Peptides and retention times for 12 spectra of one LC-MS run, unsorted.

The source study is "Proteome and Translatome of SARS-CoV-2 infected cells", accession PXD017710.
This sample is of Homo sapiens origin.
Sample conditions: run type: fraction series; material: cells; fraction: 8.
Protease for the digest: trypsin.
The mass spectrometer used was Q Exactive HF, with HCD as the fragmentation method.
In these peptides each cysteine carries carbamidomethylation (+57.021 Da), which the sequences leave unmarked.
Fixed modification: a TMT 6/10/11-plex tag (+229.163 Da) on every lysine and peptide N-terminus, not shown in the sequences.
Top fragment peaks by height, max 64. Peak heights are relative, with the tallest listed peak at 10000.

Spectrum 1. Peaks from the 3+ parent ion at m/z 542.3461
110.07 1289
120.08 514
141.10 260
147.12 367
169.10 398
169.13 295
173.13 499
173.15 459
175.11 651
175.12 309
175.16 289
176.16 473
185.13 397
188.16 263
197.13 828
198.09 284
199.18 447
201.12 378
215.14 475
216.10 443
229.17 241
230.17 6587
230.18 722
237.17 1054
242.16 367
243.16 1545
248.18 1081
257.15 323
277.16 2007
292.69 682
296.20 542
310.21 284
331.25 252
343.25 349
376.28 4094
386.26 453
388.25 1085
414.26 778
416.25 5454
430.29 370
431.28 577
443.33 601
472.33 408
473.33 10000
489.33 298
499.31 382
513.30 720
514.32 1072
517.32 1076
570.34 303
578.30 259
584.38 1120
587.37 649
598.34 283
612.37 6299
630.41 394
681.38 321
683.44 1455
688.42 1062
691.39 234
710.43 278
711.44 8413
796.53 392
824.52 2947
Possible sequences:
1) WPVVLITNPK [high, 99%]
Interpreted peaks:
- 473.33: y2
- 711.44: b4
- 230.17: cleaved tag
- 612.37: b3
- 416.25: b1
- 376.28: y1
- 824.52: b5
- 683.44: a4
- 584.38: a3
- 388.25: a1
- 688.42: y4
- 237.17: y2(2+)
- 197.13: int(PV)
- 513.30: b2
- 587.37: y3
- 296.20: int(PVV)
- 215.14: int(IT)
- 216.10: int(TN)
- 796.53: a5
- 570.34: y3-NH3
- 169.13: int(PV-CO)
- 198.09: int(TN-H2O)
tR = 119.9 min

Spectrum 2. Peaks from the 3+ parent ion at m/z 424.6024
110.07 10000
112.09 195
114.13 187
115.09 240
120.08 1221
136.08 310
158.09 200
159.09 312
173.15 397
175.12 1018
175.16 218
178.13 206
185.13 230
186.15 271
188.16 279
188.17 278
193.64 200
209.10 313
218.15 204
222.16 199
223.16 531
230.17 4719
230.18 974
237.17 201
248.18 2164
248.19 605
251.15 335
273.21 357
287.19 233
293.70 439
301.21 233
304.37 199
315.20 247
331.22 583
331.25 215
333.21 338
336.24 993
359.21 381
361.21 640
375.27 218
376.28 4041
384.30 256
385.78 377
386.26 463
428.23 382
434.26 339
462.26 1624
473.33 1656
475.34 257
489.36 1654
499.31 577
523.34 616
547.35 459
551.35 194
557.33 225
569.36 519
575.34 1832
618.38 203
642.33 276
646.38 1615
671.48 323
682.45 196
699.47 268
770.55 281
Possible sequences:
1) MTLAHIK [high, 98%]
Interpreted peaks:
- 110.07: immonium H
- 230.17: cleaved tag
- 376.28: y1
- 575.34: b3
- 489.36: y2
- 462.26: b2
- 646.38: b4
- 361.21: b1
- 223.16: int(HI-CO)
- 547.35: a3
- 434.26: a2
- 333.21: a1
- 251.15: int(HI)
- 209.10: int(AH)
- 185.13: int(LA)
- 557.33: b3-H2O
- 618.38: a4
tR = 50.8 min

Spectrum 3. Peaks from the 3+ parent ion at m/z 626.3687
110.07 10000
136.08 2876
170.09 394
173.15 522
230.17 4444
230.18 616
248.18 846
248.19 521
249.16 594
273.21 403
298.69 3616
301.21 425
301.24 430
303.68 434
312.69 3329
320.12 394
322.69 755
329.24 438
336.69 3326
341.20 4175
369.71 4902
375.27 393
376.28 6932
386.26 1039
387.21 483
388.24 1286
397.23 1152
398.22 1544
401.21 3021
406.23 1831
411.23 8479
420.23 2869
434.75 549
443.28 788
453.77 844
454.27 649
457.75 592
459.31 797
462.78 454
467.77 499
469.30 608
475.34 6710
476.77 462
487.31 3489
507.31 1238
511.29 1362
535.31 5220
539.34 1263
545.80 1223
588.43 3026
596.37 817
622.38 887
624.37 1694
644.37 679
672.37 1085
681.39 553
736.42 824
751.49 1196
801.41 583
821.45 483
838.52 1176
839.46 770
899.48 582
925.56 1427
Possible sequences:
1) VGTHGGTLSSYIVK [high, 99%]
Interpreted peaks:
- 110.07: immonium H
- 411.23: b7-H2O(2+)
- 376.28: y1
- 475.34: y2
- 369.71: b6(2+)
- 230.17: cleaved tag
- 341.20: b5(2+)
- 487.31: b3
- 312.69: b4(2+)
- 588.43: y3
- 136.08: immonium Y
- 420.23: b7(2+)
- 624.37: b4
- 925.56: y6
- 511.29: b9-H2O(2+)
- 751.49: y4
- 838.52: y5
- 386.26: b2
- 596.37: a4
- 459.31: a3
- 839.46: b7
- 469.30: b3-H2O
- 681.39: b5
- 467.77: b8-H2O(2+)
- 821.45: b7-H2O
- 476.77: b8(2+)
- 329.24: b1
- 303.68: b4-H2O(2+)
- 301.24: a1
tR = 64.1 min

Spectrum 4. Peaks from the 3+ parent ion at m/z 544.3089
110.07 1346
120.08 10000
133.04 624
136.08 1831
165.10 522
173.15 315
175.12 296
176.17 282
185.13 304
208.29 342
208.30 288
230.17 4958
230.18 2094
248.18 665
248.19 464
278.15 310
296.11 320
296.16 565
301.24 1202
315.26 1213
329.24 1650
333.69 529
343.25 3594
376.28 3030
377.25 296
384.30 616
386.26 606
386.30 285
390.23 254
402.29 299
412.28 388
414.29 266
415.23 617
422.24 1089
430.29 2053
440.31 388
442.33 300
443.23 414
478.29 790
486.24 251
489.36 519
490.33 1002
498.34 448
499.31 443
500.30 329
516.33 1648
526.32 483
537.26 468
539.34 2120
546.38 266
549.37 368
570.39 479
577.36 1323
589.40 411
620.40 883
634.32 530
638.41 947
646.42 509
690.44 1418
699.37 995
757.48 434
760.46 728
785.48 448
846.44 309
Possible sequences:
1) LPPTFFCYK [high, 99%]
Interpreted peaks:
- 120.08: immonium F
- 230.17: cleaved tag
- 343.25: b1
- 376.28: y1
- 539.34: y2
- 136.08: immonium Y
- 315.26: a1
- 699.37: y3
- 638.41: b4
- 620.40: b4-H2O
- 133.04: immonium C(cam)
- 296.16: int(PPT)
- 785.48: b5
- 757.48: a5
- 443.23: int(PPTF)
- 440.31: b2
- 278.15: int(PPT-H2O)
- 846.44: y4
tR = 111.9 min

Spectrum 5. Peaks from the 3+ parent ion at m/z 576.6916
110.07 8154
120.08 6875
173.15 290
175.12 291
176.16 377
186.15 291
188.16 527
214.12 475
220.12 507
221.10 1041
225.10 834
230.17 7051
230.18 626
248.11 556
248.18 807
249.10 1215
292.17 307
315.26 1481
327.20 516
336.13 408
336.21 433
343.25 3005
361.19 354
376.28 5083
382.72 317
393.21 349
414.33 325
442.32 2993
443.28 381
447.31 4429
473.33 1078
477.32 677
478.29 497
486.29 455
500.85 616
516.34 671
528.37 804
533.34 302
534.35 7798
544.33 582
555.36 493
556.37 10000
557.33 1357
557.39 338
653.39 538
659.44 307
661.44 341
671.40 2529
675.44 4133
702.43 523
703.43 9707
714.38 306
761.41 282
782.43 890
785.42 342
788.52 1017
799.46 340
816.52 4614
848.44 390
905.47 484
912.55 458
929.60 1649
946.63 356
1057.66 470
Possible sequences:
1) IVNFLLQHSAK [high, 99%]
Interpreted peaks:
- 556.37: b3
- 703.43: b4
- 110.07: immonium H
- 534.35: y3
- 230.17: cleaved tag
- 120.08: immonium F
- 376.28: y1
- 816.52: b5
- 447.31: y2
- 675.44: a4
- 343.25: b1
- 442.32: b2
- 671.40: y4
- 929.60: b6
- 315.26: a1
- 788.52: a5
- 782.43: y5-NH3
- 225.10: int(HS)
- 528.37: a3
- 516.34: y3-H2O
- 653.39: y4-H2O
- 327.20: y4-H2O(2+)
- 214.12: int(VN)
- 1057.66: b7
- 912.55: y6
- 336.21: y4(2+)
- 361.19: int(VNF)
- 799.46: y5
- 414.33: a2
tR = 103.6 min

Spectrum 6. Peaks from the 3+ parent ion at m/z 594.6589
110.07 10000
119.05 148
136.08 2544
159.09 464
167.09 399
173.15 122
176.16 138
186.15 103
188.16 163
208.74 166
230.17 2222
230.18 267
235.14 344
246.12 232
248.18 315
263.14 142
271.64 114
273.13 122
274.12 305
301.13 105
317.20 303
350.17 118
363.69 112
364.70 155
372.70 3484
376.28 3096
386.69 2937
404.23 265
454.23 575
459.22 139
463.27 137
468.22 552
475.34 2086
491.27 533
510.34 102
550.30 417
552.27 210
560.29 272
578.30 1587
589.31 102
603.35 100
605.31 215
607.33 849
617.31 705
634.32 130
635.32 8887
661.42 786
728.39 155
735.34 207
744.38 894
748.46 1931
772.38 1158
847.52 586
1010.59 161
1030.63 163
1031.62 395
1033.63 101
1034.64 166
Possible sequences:
1) SSSSGHYVSWVK [high, 99%]
Interpreted peaks:
- 110.07: immonium H
- 635.32: b5
- 376.28: y1
- 386.69: b6(2+)
- 136.08: immonium Y
- 230.17: cleaved tag
- 475.34: y2
- 748.46: y4
- 578.30: b4
- 772.38: b6
- 744.38: a6
- 607.33: a5
- 661.42: y3
- 617.31: b5-H2O
- 847.52: y5
- 468.22: b7(2+)
- 491.27: b3
- 159.09: immonium W
- 550.30: a4
- 235.14: int(YV-CO)
- 274.12: int(SW)
- 317.20: b1
- 560.29: b4-H2O
- 404.23: b2
- 246.12: int(SW-CO)
- 552.27: b9-H2O(2+)
- 1010.59: y6
- 263.14: int(YV)
- 459.22: b7-H2O(2+)
- 463.27: a3
- 273.13: int(HY-CO)
- 350.17: int(YVS)
- 301.13: int(HY)
tR = 47.0 min

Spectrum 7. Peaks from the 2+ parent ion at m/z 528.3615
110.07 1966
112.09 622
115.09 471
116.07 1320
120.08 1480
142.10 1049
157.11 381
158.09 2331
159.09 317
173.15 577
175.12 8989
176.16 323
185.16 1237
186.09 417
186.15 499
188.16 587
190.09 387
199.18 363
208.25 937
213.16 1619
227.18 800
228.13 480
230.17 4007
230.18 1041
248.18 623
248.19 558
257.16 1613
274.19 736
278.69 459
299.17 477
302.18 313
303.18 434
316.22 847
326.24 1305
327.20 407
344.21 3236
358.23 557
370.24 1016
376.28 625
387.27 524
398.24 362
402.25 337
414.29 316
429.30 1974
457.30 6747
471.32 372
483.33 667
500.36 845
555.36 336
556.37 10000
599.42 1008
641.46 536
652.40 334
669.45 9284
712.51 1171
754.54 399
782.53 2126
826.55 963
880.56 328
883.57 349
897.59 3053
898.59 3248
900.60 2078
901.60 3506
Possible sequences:
1) NLVLLVR [high, 99%]
Interpreted peaks:
- 556.37: b3
- 669.45: b4
- 175.12: y1
- 457.30: b2
- 230.17: cleaved tag
- 344.21: b1
- 158.09: y1-NH3
- 782.53: b5
- 429.30: a2
- 213.16: int(LV)
- 257.16: y2-NH3
- 326.24: int(LVL)
- 185.16: int(LV-CO)
- 712.51: y6
- 370.24: y3-NH3
- 599.42: y5
- 316.22: a1
- 500.36: y4
- 227.18: int(LL)
- 274.19: y2
- 483.33: y4-NH3
- 112.09: immonium R-NH3
- 641.46: a4
- 387.27: y3
- 754.54: a5
- 157.11: y1-H2O
- 199.18: int(LL-CO)
tR = 81.6 min

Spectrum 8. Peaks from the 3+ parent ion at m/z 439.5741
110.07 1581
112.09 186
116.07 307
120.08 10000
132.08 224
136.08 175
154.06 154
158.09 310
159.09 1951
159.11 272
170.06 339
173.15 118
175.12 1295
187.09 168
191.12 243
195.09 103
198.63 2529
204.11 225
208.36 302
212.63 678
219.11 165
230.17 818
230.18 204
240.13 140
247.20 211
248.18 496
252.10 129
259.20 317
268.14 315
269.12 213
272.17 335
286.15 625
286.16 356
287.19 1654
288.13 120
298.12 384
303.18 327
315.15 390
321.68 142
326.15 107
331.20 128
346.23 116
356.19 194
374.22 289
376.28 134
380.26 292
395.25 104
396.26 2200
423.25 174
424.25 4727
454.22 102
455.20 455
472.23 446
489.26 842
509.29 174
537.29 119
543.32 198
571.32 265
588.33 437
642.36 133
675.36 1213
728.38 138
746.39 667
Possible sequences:
1) GHFASVWQR [high, 99%]
Interpreted peaks:
- 120.08: immonium F
- 424.25: b2
- 396.26: a2
- 159.09: immonium W
- 287.19: b1
- 110.07: immonium H
- 175.12: y1
- 675.36: y5
- 489.26: y3
- 230.17: cleaved tag
- 212.63: b2(2+)
- 746.39: y6
- 286.15: y2-NH3
- 472.23: y3-NH3
- 588.33: y4
- 315.15: int(WQ)
- 286.16: b3(2+)
- 303.18: y2
- 259.20: a1
- 158.09: y1-NH3
- 571.32: b3
- 191.12: int(FA-CO)
- 543.32: a3
- 356.19: b5-H2O(2+)
- 112.09: immonium R-NH3
- 219.11: int(FA)
- 321.68: b4(2+)
- 728.38: y6-H2O
- 642.36: b4
tR = 39.1 min

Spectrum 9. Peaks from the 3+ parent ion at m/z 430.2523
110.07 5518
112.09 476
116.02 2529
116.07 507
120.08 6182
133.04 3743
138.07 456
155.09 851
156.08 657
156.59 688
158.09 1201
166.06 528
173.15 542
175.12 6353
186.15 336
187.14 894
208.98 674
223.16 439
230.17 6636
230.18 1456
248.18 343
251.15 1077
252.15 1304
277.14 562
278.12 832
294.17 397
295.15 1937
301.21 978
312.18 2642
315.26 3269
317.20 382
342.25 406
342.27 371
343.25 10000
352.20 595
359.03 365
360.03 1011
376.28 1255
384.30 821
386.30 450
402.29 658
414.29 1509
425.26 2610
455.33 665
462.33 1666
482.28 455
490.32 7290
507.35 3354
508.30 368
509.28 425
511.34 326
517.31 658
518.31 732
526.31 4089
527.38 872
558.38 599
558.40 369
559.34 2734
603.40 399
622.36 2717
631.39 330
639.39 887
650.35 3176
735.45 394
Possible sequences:
1) LFCLTLHR [high, 99%]
Interpreted peaks:
- 343.25: b1
- 490.32: b2
- 230.17: cleaved tag
- 175.12: y1
- 120.08: immonium F
- 110.07: immonium H
- 526.31: y4
- 133.04: immonium C(cam)
- 315.26: a1
- 650.35: b3
- 622.36: a3
- 312.18: y2
- 425.26: y3
- 295.15: y2-NH3
- 462.33: a2
- 158.09: y1-NH3
- 251.15: int(LH)
- 639.39: y5
- 156.59: y2(2+)
- 352.20: int(TLH)
- 112.09: immonium R-NH3
- 223.16: int(LH-CO)
- 509.28: y4-NH3
- 294.17: y2-H2O
- 508.30: y4-H2O
tR = 79.5 min

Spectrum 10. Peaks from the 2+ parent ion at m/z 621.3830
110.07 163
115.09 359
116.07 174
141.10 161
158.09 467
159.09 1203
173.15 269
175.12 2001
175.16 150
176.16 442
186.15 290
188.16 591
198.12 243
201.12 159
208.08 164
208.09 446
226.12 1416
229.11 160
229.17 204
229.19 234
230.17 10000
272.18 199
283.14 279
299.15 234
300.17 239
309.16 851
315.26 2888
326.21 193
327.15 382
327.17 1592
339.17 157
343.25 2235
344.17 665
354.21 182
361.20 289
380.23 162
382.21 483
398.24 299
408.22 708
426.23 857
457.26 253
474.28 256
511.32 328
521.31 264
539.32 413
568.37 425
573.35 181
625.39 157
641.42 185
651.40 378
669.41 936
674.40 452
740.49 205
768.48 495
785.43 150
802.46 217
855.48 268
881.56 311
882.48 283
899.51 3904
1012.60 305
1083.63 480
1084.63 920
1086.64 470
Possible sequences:
1) IPQTVLWR [high, 99%]
Interpreted peaks:
- 230.17: cleaved tag
- 899.51: y7
- 315.26: a1
- 343.25: b1
- 175.12: y1
- 327.17: int(PQT)
- 226.12: int(PQ)
- 159.09: immonium W
- 669.41: b4
- 426.23: int(PQTV)
- 309.16: int(PQT-H2O)
- 344.17: y2-NH3
- 768.48: b5
- 158.09: y1-NH3
- 674.40: y5
- 568.37: b3
- 539.32: int(PQTVL)
- 651.40: b4-H2O
- 881.56: b6
- 361.20: y2
- 882.48: y7-NH3
- 474.28: y3
- 457.26: y3-NH3
- 198.12: int(PQ-CO)
- 300.17: int(LW)
- 802.46: y6
- 740.49: a5
- 272.18: int(LW-CO)
- 641.42: a4
- 573.35: y4
- 201.12: int(TV)
- 785.43: y6-NH3
tR = 87.9 min

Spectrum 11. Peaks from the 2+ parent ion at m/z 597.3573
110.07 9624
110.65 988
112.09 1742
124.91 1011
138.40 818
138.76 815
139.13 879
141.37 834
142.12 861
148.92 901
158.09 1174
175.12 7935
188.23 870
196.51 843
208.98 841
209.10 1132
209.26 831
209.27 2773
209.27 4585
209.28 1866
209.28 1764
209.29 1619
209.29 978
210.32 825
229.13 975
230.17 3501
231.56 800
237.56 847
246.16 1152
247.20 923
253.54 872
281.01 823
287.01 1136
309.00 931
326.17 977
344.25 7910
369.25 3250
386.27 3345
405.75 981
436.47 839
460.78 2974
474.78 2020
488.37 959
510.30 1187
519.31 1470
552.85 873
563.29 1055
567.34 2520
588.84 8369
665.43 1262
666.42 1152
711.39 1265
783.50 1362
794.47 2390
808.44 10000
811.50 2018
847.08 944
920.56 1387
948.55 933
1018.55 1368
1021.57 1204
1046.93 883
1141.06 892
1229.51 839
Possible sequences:
1) RPLSQHAR [fairly high, 95%]
Interpreted peaks:
- 808.44: y7
- 110.07: immonium H
- 588.84: precursor-NH3(2+)
- 175.12: y1
- 230.17: cleaved tag
- 386.27: b1
- 794.47: b5-NH3
- 474.78: b6(2+)
- 811.50: b5
- 112.09: immonium R-NH3
- 920.56: a6
- 783.50: a5
- 711.39: y6
- 665.43: b4-H2O
- 510.30: b7(2+)
- 158.09: y1-NH3
- 666.42: b4-NH3
- 246.16: y2
- 209.10: int(HA)
- 563.29: int(PLSQH)
- 229.13: y2-NH3
- 948.55: b6
tR = 7.8 min

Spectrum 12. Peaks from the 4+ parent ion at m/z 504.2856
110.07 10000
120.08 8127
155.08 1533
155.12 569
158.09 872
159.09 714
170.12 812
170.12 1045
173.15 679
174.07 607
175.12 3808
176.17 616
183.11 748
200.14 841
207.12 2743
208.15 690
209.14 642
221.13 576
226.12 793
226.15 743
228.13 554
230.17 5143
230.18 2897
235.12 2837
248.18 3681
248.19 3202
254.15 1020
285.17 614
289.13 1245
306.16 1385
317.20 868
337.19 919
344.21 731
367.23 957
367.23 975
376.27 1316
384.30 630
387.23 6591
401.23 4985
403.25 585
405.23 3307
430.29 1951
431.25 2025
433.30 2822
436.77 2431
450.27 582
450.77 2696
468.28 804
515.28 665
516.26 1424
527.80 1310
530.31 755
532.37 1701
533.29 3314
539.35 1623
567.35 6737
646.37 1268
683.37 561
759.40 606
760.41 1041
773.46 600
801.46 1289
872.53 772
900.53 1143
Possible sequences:
1) SLHPHVPGVTNLQVMR [high, 99%]
Interpreted peaks:
- 110.07: immonium H
- 567.35: b3
- 230.17: cleaved tag
- 401.23: b5(2+)
- 175.12: y1
- 533.29: y4
- 405.23: y3
- 235.12: int(HP)
- 207.12: int(HP-CO)
- 450.77: b6(2+)
- 430.29: b2
- 539.35: a3
- 155.08: int(PG)
- 516.26: y4-NH3
- 306.16: y2
- 527.80: b8(2+)
- 801.46: b5
- 646.37: y5
- 289.13: y2-NH3
- 900.53: b6
- 760.41: y6
- 254.15: int(VPG)
- 158.09: y1-NH3
- 317.20: b1
- 200.14: int(NL-CO)
- 872.53: a6
- 515.28: y4-H2O
- 773.46: a5
- 228.13: int(NL)
tR = 61.8 min